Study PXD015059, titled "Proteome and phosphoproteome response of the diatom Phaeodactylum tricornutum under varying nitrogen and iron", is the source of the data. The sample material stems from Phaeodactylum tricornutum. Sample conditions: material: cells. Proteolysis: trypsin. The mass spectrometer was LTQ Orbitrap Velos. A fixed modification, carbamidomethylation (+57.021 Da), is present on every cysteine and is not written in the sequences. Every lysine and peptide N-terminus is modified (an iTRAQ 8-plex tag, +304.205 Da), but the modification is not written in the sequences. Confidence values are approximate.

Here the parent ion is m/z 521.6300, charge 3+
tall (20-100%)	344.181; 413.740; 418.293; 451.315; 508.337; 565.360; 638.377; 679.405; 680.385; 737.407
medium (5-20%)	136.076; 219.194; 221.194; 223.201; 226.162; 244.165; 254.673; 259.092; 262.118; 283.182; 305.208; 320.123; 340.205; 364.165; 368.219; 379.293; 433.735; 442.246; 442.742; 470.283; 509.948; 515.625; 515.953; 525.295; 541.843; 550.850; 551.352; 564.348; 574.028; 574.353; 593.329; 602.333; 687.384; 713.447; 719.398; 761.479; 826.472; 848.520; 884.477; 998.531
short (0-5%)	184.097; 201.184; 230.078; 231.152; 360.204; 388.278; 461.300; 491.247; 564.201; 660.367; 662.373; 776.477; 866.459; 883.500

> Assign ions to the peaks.
679.41 b3
565.36 b2
418.29 b1
737.41 y5
451.32 y1
680.39 y4
508.34 y2
515.63 precursor-H2O+++
515.95 precursor-NH3+++
826.47 b4
262.12 int. FN
283.18 y3++
719.40 y5-H2O
442.74 y6++
998.53 b6
320.12 int. FGD
433.74 y6-H2O++
884.48 y6
254.67 y2++
226.16 y1++
662.37 b3-NH3
491.25 y7-NH3++
360.20 y5-H2O++
866.46 b5-NH3
883.50 b5
230.08 int. GDG

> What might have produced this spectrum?
LFNFGDGGK, probability 99%

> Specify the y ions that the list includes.
y1, y2, y3, y4, y5 and y6.

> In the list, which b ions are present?
b1, b2, b3, b4, b5 and b6.

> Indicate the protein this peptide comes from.
Uncharacterized protein (PTTT1_LOCUS20623, A0A8J9S8B5), residues 192 to 200.

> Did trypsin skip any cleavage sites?
No, none.